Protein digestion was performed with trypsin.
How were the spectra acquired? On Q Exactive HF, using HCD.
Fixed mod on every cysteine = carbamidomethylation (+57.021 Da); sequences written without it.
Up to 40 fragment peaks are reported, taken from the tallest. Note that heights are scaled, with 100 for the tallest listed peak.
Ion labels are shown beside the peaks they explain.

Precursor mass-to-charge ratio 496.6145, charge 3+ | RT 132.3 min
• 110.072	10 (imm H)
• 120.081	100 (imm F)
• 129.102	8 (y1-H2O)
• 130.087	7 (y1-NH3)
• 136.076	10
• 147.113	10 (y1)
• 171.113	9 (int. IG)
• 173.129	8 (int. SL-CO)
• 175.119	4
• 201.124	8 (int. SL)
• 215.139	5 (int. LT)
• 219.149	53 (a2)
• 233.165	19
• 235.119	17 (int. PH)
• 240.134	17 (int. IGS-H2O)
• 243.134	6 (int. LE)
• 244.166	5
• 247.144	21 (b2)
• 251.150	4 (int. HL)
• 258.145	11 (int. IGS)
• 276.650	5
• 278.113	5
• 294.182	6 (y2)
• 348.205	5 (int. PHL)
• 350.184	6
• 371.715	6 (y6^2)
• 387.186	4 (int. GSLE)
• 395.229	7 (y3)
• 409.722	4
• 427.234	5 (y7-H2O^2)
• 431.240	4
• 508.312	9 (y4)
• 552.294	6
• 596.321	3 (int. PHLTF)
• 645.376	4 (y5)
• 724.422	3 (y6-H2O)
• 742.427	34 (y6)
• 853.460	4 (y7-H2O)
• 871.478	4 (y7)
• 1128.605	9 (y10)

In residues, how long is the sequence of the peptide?
Peptide length = 13 residues.

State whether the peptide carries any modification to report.
No, none to report.

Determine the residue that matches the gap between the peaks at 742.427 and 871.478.
Between the peaks lies a gap of 129.051, matching glutamate (E), for which the residue mass is 129.043.

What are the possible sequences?
VFIGSLEPHLTFK [0.99]

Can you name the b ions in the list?
b2.

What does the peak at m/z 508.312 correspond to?
The peak at m/z 508.312 is the ion y4, which here means the last 4 residues (LTFK), charge 1+.

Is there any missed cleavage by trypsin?
Missed sites: 0.